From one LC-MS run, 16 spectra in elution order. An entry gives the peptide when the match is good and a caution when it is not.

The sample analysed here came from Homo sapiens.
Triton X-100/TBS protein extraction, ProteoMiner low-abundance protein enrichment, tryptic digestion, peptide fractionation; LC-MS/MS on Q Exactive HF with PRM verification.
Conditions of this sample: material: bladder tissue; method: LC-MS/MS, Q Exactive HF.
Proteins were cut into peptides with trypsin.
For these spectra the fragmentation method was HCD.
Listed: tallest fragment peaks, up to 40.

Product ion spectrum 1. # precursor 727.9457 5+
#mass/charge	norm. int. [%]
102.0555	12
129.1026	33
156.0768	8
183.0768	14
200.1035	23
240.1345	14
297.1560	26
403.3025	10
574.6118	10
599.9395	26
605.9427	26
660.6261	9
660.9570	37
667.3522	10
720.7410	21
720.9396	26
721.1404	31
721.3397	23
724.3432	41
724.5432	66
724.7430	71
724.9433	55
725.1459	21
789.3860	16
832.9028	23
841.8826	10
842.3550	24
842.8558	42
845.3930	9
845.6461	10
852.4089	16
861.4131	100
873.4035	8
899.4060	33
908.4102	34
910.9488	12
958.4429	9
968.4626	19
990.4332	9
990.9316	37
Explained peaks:
m/z 861.4131: y15(2+)
m/z 724.7430: p-NH3(5+) iso1
m/z 724.5432: p-NH3(5+)
m/z 724.9433: p-NH3(5+) iso2
m/z 724.3432: p-H2O(5+)
m/z 908.4102: b15(2+)
m/z 129.1026: y1-H2O
m/z 899.4060: b15-H2O(2+)
m/z 605.9427: b15(3+)
m/z 832.9028: y14(2+)
m/z 725.1459: p-NH3(5+) iso3
m/z 968.4626: y17(2+)
m/z 789.3860: y13(2+)
m/z 852.4089: y15-H2O(2+)
m/z 240.1345: b2-H2O
m/z 910.9488: y16(2+)
m/z 102.0555: a1
m/z 403.3025: y3
m/z 667.3522: y11(2+)
m/z 574.6118: y15(3+)
Top candidate: EKEEKESEDKPEIEDVGSDEEEEKKDGDKKK (confidence 60%); other (confidence 40%)
Measured neutral mass: 3634.692 Da

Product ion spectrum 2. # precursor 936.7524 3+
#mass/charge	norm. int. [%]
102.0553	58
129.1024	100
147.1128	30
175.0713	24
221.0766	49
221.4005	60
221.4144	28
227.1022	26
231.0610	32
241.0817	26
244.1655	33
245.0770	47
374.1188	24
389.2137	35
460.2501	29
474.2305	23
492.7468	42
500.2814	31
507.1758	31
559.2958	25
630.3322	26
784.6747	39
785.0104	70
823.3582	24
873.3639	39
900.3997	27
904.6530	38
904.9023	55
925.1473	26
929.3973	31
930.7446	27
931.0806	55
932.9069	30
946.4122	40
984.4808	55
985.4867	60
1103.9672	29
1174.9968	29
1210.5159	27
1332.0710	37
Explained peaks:
m/z 129.1024: y1-H2O
m/z 102.0553: imm E
m/z 931.0806: p-NH3(3+)
m/z 946.4122: b16(2+)
m/z 873.3639: b15-NH3(2+)
m/z 389.2137: y5
m/z 932.9069: y19(2+)
m/z 147.1128: y1
m/z 460.2501: y6
m/z 1103.9672: b19(2+)
m/z 1174.9968: b21(2+)
m/z 1210.5159: b22(2+)
m/z 930.7446: p-H2O(3+)
m/z 900.3997: y11-NH3
m/z 374.1188: internal EDE
Top candidate: LVEDERSDREETESSEGEEAAAGGGAK (confidence 60%); other (confidence 40%)
Measured neutral mass: 2807.235 Da

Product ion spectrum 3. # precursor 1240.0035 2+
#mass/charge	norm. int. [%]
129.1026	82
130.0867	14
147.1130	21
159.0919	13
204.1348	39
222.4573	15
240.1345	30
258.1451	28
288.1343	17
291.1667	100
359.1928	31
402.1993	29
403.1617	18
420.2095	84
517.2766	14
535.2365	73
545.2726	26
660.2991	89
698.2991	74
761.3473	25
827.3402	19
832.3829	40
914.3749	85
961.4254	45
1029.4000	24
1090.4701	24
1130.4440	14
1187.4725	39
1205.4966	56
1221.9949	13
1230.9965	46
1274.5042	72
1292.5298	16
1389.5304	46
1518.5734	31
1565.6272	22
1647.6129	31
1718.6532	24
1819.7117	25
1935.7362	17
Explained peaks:
m/z 291.1667: y3
m/z 660.2991: b5
m/z 914.3749: y8
m/z 420.2095: y4
m/z 129.1026: y1-H2O
m/z 698.2991: y6
m/z 535.2365: y5
m/z 1274.5042: y12
m/z 1205.4966: b10
m/z 1389.5304: y13
m/z 1230.9965: p-H2O(2+)
m/z 961.4254: b8
m/z 832.3829: b7
m/z 1187.4725: y11
m/z 204.1348: y2
m/z 1518.5734: y14
m/z 1647.6129: y15
m/z 359.1928: b3
m/z 240.1345: b2-H2O
m/z 402.1993: y4-H2O
m/z 258.1451: b2
m/z 545.2726: b4
m/z 761.3473: b6
m/z 1819.7117: y17
m/z 1029.4000: y9
m/z 1718.6532: y16
m/z 1090.4701: b9
m/z 1565.6272: b14
m/z 147.1130: y1
m/z 827.3402: y7
m/z 403.1617: internal TWD
m/z 288.1343: internal TW
m/z 1292.5298: b11
m/z 1130.4440: y10
m/z 517.2766: a4
m/z 130.0867: y1-NH3
m/z 159.0919: imm W
Top candidate: KETWDTAEEDSGTDSEYDESGK (confidence 99%)
Explained intensity: 97%
Cleavages seen: 20 of 21
Protein's organism: Homo sapiens
Measured neutral mass: 2477.992 Da

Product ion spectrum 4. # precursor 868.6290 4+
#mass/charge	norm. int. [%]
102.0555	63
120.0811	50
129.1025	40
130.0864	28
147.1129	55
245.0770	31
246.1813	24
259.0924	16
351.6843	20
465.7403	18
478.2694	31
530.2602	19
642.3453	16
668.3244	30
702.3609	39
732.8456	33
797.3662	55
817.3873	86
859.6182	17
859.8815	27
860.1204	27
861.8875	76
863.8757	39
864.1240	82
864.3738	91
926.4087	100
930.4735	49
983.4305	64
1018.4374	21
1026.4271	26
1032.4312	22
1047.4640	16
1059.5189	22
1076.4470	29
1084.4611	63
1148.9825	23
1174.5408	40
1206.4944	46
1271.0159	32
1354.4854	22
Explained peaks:
m/z 926.4087: b14(2+)
m/z 864.3738: p-NH3(4+) iso1
m/z 817.3873: y7
m/z 864.1240: p-NH3(4+)
m/z 861.8875: b13(2+)
m/z 983.4305: b15(2+)
m/z 102.0555: imm E
m/z 1084.4611: b17(2+)
m/z 797.3662: b12(2+)
m/z 147.1129: y1
m/z 930.4735: y8
m/z 1206.4944: b19(2+)
m/z 1174.5408: y10
m/z 129.1025: y1-H2O
m/z 863.8757: p-H2O(4+)
m/z 702.3609: y6
m/z 732.8456: b11(2+)
m/z 1271.0159: b20(2+)
m/z 245.0770: internal DE
m/z 478.2694: y4
m/z 668.3244: b10(2+)
m/z 130.0864: y1-NH3
m/z 246.1813: y2
m/z 1148.9825: b18(2+)
m/z 1059.5189: y9
m/z 1018.4374: b16-NH3(2+)
m/z 351.6843: y6(2+)
m/z 530.2602: y9(2+)
m/z 465.7403: y8(2+)
m/z 259.0924: internal EE
Top candidate: RHEEQQRELEEEEENSDEDELDSHTMVK isolated at M+1 (confidence 90%)
Explained intensity: 84%
Cleavages seen: 15 of 27
Protein's organism: Homo sapiens
Measured neutral mass: 3470.487 Da (M+1 peak)

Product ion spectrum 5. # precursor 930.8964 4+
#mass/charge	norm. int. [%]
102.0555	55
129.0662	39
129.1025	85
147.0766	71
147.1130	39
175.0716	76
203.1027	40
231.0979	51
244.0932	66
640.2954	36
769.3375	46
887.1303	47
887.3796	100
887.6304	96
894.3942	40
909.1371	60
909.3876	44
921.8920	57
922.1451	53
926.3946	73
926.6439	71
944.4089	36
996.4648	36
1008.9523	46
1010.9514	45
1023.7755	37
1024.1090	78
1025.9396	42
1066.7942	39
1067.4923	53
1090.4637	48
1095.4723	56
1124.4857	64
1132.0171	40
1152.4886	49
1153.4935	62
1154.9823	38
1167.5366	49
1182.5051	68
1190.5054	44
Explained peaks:
m/z 887.3796: y31(4+) iso1
m/z 887.6304: y31(4+) iso2
m/z 129.1025: y1-H2O
m/z 1024.1090: y26(3+) iso1
m/z 175.0716: b2
m/z 926.3946: p-NH3(4+)
m/z 147.0766: a2
m/z 926.6439: p-NH3(4+) iso1
m/z 1182.5051: y31(3+)
m/z 244.0932: b3-H2O
m/z 1124.4857: y29(3+)
m/z 1095.4723: y28(3+)
m/z 102.0555: imm E
m/z 1090.4637: y18(2+)
m/z 887.1303: y31(4+)
m/z 1190.5054: y20(2+)
m/z 1025.9396: y17(2+)
m/z 147.1130: y1
m/z 1154.9823: y19(2+)
m/z 1023.7755: y26(3+)
m/z 944.4089: y16(2+)
Top candidate: SSSSSSQSSHSYKAEEYTEETEEREESTTGFDK isolated at M+1 (confidence 90%)
Explained intensity: 59%
Cleavages seen: 10 of 32
Protein's organism: Homo sapiens
Measured neutral mass: 3719.556 Da (M+1 peak)

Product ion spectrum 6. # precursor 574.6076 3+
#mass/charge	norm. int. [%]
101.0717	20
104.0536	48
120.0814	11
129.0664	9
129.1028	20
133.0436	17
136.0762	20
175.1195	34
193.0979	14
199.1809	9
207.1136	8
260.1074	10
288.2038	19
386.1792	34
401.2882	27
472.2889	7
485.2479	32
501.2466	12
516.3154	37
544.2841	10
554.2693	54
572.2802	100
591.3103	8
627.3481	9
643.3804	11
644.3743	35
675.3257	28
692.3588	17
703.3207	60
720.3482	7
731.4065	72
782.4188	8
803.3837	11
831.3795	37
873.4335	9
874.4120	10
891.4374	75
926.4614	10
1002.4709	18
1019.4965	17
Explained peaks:
m/z 572.2802: b5
m/z 891.4374: y7
m/z 731.4065: y6
m/z 703.3207: b6
m/z 554.2693: b5-H2O
m/z 104.0536: imm M
m/z 831.3795: b7
m/z 516.3154: y4
m/z 644.3743: y5
m/z 175.1195: y1
m/z 386.1792: b3
m/z 485.2479: b4
m/z 675.3257: a6
m/z 401.2882: y3
m/z 101.0717: imm Q
m/z 288.2038: y2
m/z 1002.4709: y8-NH3
m/z 133.0436: imm C(cam)
m/z 1019.4965: y8
m/z 501.2466: y8-H2O(2+)
m/z 803.3837: a7
m/z 260.1074: internal MQ
m/z 544.2841: a5
m/z 874.4120: y7-NH3
m/z 627.3481: y5-NH3
m/z 873.4335: y7-H2O
Top candidate: RNDVSMQC(cam)SQDILR (confidence 99%)
Explained intensity: 84%
Cleavages seen: 11 of 13
Protein's organism: Homo sapiens
Measured neutral mass: 1720.801 Da

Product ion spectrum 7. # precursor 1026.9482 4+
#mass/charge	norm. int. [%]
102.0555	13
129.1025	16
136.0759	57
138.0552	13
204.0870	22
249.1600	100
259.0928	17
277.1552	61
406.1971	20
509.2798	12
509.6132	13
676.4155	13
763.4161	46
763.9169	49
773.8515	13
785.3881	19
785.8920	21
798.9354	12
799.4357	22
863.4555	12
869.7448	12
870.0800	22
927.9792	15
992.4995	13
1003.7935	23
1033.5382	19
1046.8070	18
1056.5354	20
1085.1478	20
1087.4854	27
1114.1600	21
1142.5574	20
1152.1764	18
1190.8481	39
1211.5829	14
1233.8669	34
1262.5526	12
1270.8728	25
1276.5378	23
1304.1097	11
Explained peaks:
m/z 249.1600: a2
m/z 277.1552: b2
m/z 136.0759: imm Y
m/z 763.9169: y16(2+) iso1
m/z 763.4161: y16(2+)
m/z 1276.5378: y38(3+)
m/z 1003.7935: y31(3+)
m/z 870.0800: y27(3+) iso1
m/z 799.4357: y17(2+) iso1
m/z 1114.1600: y34(3+)
m/z 1085.1478: y33(3+)
m/z 1056.5354: y22(2+)
m/z 406.1971: b3
m/z 1142.5574: y24(2+)
m/z 1152.1764: y35(3+)
m/z 1046.8070: y32(3+)
m/z 259.0928: internal EE
m/z 927.9792: y19(2+)
m/z 102.0555: imm E
m/z 992.4995: y20(2+)
m/z 509.6132: y16(3+) iso1
m/z 798.9354: y17(2+)
m/z 509.2798: y16(3+)
m/z 863.4555: y18(2+)
m/z 869.7448: y27(3+)
m/z 1304.1097: y27(2+)
Top candidate: YLEEDNSDESDAEGEHGDGAEEEAPPAGPRPGPEPAGLGR isolated at M+1 (confidence 90%)
Explained intensity: 70%
Cleavages seen: 15 of 39
Protein's organism: Homo sapiens
Measured neutral mass: 4103.764 Da (M+1 peak)

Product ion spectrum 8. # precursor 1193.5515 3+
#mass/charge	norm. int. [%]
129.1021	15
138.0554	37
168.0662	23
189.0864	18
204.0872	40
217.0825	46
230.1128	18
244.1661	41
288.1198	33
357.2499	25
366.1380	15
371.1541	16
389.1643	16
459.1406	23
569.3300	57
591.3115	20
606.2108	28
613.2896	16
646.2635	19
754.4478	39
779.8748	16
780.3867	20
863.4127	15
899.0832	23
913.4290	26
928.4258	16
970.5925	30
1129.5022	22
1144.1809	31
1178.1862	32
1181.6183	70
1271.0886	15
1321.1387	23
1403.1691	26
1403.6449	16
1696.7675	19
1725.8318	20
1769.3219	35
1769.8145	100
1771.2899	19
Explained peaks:
m/z 1181.6183: y11
m/z 569.3300: y5
m/z 217.0825: b2
m/z 244.1661: y2
m/z 754.4478: y7
m/z 288.1198: b3
m/z 357.2499: y3
m/z 1321.1387: y24(2+)
m/z 1725.8318: y16
m/z 591.3115: y11(2+)
m/z 646.2635: b6
m/z 230.1128: internal TQ
m/z 189.0864: a2
m/z 389.1643: b4
m/z 371.1541: b4-H2O
m/z 129.1021: y1-H2O
m/z 863.4127: y16(2+)
Top candidate: SEATQEQYTESEEQLVASEEQPSQDGKPDLPK isolated at M+1 (confidence 90%)
Explained intensity: 44%
Cleavages seen: 11 of 31
Protein's organism: Homo sapiens
Measured neutral mass: 3577.633 Da (M+1 peak)

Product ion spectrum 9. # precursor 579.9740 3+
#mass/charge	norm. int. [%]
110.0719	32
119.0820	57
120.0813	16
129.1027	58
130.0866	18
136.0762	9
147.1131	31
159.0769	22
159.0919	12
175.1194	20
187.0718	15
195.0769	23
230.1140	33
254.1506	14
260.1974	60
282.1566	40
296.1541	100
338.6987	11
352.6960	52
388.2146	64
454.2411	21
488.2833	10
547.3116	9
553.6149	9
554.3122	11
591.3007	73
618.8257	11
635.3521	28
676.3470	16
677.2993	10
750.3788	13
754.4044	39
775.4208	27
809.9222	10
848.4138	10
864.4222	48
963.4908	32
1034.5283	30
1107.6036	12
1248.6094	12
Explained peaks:
m/z 388.2146: y7(2+)
m/z 260.1974: y2
m/z 129.1027: y1-H2O
m/z 754.4044: y14(2+)
m/z 230.1140: b2
m/z 147.1131: y1
m/z 775.4208: y7
m/z 130.0866: y1-NH3
m/z 676.3470: y6
m/z 120.0813: imm F
m/z 1107.6036: y10
m/z 554.3122: y10(2+)
m/z 618.8257: y11(2+)
m/z 809.9222: y15-NH3(2+)
m/z 547.3116: y5
Top candidate: TQGTLEGFKVETADLK isolated at M+1 (confidence 90%)
Explained intensity: 37%
Cleavages seen: 8 of 15
Protein's organism: Homo sapiens
Measured neutral mass: 1736.900 Da (M+1 peak)

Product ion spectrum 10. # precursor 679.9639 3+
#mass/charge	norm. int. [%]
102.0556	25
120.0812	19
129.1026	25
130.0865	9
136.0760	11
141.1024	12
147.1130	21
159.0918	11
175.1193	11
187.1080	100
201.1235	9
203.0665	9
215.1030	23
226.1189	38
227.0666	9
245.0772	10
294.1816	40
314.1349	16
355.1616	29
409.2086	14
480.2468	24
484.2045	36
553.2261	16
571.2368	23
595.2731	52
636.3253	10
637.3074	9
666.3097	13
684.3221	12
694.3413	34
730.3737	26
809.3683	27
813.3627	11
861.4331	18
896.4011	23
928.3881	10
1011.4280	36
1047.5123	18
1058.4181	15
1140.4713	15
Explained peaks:
m/z 187.1080: a2
m/z 595.2731: y5
m/z 294.1816: y2
m/z 226.1189: internal PQ
m/z 484.2045: internal PQEE
m/z 1011.4280: y9
m/z 694.3413: y6
m/z 355.1616: internal PQE
m/z 809.3683: y7
m/z 102.0556: imm E
m/z 129.1026: y1-H2O
m/z 480.2468: y4
m/z 571.2368: internal PQEES
m/z 215.1030: b2
m/z 896.4011: y8
m/z 147.1130: y1
m/z 120.0812: imm F
m/z 1140.4713: y10
m/z 409.2086: y3
m/z 684.3221: internal PQEESL
m/z 245.0772: internal ED
m/z 130.0865: y1-NH3
m/z 203.0665: internal DS
m/z 227.0666: internal ED-H2O
m/z 201.1235: internal SL
Top candidate: N(deam)VPQEESLEDSDVDADFK (confidence 95%)
Explained intensity: 76%
Cleavages seen: 11 of 17
Protein's organism: Homo sapiens
Measured neutral mass: 2036.870 Da

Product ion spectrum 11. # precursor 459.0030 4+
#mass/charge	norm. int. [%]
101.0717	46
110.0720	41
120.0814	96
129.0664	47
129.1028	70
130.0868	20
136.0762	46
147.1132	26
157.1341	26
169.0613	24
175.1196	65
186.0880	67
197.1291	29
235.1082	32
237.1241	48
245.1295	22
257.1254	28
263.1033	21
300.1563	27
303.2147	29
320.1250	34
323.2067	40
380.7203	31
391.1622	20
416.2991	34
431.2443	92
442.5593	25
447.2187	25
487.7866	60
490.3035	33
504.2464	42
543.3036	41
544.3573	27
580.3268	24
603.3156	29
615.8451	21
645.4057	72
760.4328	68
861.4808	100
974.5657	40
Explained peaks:
m/z 861.4808: y7
m/z 120.0814: imm F
m/z 431.2443: y7(2+)
m/z 645.4057: y5
m/z 760.4328: y6
m/z 186.0880: internal GQ
m/z 175.1196: y1
m/z 487.7866: y8(2+)
m/z 129.0664: internal AG
m/z 101.0717: imm Q
m/z 504.2464: b5
m/z 543.3036: y9-NH3(2+)
m/z 974.5657: y8
m/z 323.2067: y5(2+)
m/z 320.1250: internal DFG
m/z 416.2991: y3
m/z 235.1082: internal DF-CO
m/z 380.7203: y6(2+)
m/z 603.3156: b6
m/z 303.2147: y2
m/z 257.1254: internal AGQ
m/z 300.1563: b3
m/z 544.3573: y4
m/z 157.1341: a2
m/z 580.3268: y10(2+)
m/z 615.8451: y11(2+)
m/z 263.1033: internal DF
m/z 391.1622: internal ADFG
Top candidate: LADFGVAGQLTDTQIKR (confidence 99%)
Explained intensity: 75%
Cleavages seen: 12 of 16
Measured neutral mass: 1831.983 Da

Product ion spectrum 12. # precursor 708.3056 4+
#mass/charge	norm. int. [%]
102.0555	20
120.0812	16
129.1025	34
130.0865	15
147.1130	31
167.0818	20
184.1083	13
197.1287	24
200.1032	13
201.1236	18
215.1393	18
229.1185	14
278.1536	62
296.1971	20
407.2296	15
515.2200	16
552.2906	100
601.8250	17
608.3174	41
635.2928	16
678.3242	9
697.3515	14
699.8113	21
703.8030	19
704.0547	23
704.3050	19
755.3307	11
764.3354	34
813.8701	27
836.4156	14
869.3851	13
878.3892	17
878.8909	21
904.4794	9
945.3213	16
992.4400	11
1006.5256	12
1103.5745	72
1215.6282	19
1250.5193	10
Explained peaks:
m/z 278.1536: y2
m/z 129.1025: y1-H2O
m/z 764.3354: y12(2+)
m/z 147.1130: y1
m/z 813.8701: y13(2+)
m/z 704.0547: p-NH3(4+)
m/z 699.8113: y11(2+)
m/z 878.8909: y14(2+) iso1
m/z 102.0555: imm E
m/z 704.3050: p-NH3(4+) iso1
m/z 703.8030: p-H2O(4+)
m/z 878.3892: y14(2+)
m/z 635.2928: y10(2+)
m/z 120.0812: imm F
m/z 945.3213: b9-NH3
m/z 130.0865: y1-NH3
m/z 869.3851: y14-H2O(2+)
m/z 755.3307: y12-H2O(2+)
m/z 678.3242: y5
Top candidate: QMDDDKDGGIEVEESDEFIREDMK (confidence 90%)
Explained intensity: 46%
Cleavages seen: 8 of 23
Protein's organism: Homo sapiens
Measured neutral mass: 2829.193 Da
Further peaks fit a co-eluting peptide: LTVPGLSENVPYK (2+, m/z 708.89): b2 215.1393, y3 407.2296, y7 836.4156, y9 1006.5256, y10 1103.5745

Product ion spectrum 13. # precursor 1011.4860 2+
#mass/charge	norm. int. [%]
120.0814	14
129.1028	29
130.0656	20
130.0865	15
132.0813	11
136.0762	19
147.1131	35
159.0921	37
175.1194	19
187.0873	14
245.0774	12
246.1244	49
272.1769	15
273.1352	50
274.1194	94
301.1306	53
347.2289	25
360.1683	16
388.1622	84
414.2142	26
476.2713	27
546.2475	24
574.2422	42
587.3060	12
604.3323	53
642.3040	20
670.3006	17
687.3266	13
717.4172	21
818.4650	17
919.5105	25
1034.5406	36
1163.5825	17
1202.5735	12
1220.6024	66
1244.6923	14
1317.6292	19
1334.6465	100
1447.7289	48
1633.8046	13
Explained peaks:
m/z 1334.6465: y12
m/z 274.1194: b2
m/z 388.1622: b3
m/z 1220.6024: y11
m/z 604.3323: y5
m/z 301.1306: internal WN
m/z 273.1352: internal WN-CO
m/z 246.1244: a2
m/z 1447.7289: y13
m/z 574.2422: b4
m/z 159.0921: imm W
m/z 1034.5406: y9
m/z 147.1131: y1
m/z 129.1028: y1-H2O
m/z 476.2713: y4
m/z 414.2142: internal NWL
m/z 919.5105: y8
m/z 347.2289: y3
m/z 546.2475: a4
m/z 717.4172: y6
m/z 1317.6292: y12-NH3
m/z 1163.5825: y10
m/z 818.4650: y7
m/z 670.3006: b5-NH3
m/z 360.1683: a3
m/z 130.0865: y1-NH3
m/z 1633.8046: y14
m/z 687.3266: b5
m/z 245.0774: internal ED
m/z 587.3060: y5-NH3
Top candidate: SWNWLNGEDTTIQETVK isolated at M+1 (confidence 90%)
Explained intensity: 87%
Cleavages seen: 14 of 16
Protein's organism: Homo sapiens
Measured neutral mass: 2020.957 Da (M+1 peak)

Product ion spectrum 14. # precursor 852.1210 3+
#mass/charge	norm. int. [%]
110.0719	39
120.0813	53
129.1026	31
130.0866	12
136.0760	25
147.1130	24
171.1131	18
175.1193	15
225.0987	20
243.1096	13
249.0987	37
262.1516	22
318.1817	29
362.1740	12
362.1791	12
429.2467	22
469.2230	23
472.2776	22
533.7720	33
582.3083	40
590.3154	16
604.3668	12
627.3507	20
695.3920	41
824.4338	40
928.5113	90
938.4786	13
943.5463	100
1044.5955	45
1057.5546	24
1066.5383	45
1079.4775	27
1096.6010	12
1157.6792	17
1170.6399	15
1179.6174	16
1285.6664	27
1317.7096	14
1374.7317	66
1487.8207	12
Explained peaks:
m/z 943.5463: y8
m/z 1374.7317: y12
m/z 1066.5383: b9
m/z 1044.5955: y9
m/z 695.3920: b6
m/z 582.3083: b5
m/z 824.4338: b7
m/z 110.0719: imm H
m/z 533.7720: b9(2+)
m/z 129.1026: y1-H2O
m/z 147.1130: y1
m/z 469.2230: b4
m/z 472.2776: y8(2+)
m/z 225.0987: b2
m/z 171.1131: internal IG
m/z 1157.6792: y10
m/z 590.3154: b10(2+)
m/z 1179.6174: b10
m/z 1317.7096: y11
m/z 243.1096: internal NQ
m/z 938.4786: b8
m/z 1487.8207: y13
m/z 604.3668: y5
m/z 130.0866: y1-NH3
Top candidate: HSMILLENQIGC(cam)LTPELSELKK isolated at M+1 (confidence 90%)
Explained intensity: 62%
Cleavages seen: 14 of 21
Protein's organism: Homo sapiens
Measured neutral mass: 2553.341 Da (M+1 peak)

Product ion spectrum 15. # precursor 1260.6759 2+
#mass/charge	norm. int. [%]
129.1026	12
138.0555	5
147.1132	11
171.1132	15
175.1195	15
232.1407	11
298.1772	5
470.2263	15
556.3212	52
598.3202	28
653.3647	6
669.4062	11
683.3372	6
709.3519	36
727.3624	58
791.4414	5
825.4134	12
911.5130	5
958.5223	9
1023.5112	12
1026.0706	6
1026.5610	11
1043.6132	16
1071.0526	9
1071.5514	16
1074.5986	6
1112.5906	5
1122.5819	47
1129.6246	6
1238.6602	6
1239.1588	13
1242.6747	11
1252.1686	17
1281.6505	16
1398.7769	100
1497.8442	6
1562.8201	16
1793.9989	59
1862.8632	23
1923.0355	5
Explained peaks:
m/z 1398.7769: y12
m/z 1793.9989: y16
m/z 727.3624: b7
m/z 556.3212: y5
m/z 1122.5819: b11
m/z 709.3519: b7-H2O
m/z 598.3202: b6
m/z 1252.1686: p-NH3(2+)
m/z 175.1195: y1
m/z 171.1132: a2
m/z 470.2263: b5
m/z 1023.5112: b10
m/z 669.4062: y6
m/z 232.1407: y2
m/z 1497.8442: y13
m/z 1074.5986: y9
m/z 1026.0706: y18(2+)
m/z 1923.0355: y17
m/z 298.1772: b3
Top candidate: TPVGDKEPQAVPNIEYLLPNIGR (confidence 99%)
Explained intensity: 70%
Cleavages seen: 11 of 22
Protein's organism: Homo sapiens
Measured neutral mass: 2519.337 Da

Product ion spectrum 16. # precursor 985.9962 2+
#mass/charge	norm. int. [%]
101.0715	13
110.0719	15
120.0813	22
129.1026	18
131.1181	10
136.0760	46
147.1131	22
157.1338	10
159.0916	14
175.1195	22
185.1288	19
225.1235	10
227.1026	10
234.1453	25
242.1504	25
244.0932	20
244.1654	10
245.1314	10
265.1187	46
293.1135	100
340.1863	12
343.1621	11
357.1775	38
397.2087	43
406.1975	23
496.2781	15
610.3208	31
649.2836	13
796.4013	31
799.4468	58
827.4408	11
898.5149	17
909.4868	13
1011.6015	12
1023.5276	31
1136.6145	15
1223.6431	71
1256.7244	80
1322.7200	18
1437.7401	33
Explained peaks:
m/z 293.1135: b2
m/z 1223.6431: y10
m/z 136.0760: imm Y
m/z 265.1187: a2
m/z 397.2087: y3
m/z 357.1775: internal LQD
m/z 1437.7401: y12
m/z 796.4013: y6
m/z 610.3208: y5
m/z 1023.5276: y8
m/z 242.1504: internal LQ
m/z 234.1453: y2
m/z 406.1975: b3
m/z 147.1131: y1
m/z 244.0932: internal QD
m/z 1322.7200: y11
m/z 129.1026: y1-H2O
m/z 1136.6145: y9
m/z 496.2781: y4
m/z 159.0916: imm W
m/z 101.0715: imm Q
m/z 649.2836: b5
m/z 909.4868: y7
m/z 343.1621: internal QDV
Top candidate: YELQDVSLNLWNVYSK (confidence 99%)
Explained intensity: 69%
Cleavages seen: 14 of 15
Protein's organism: Homo sapiens
Measured neutral mass: 1969.978 Da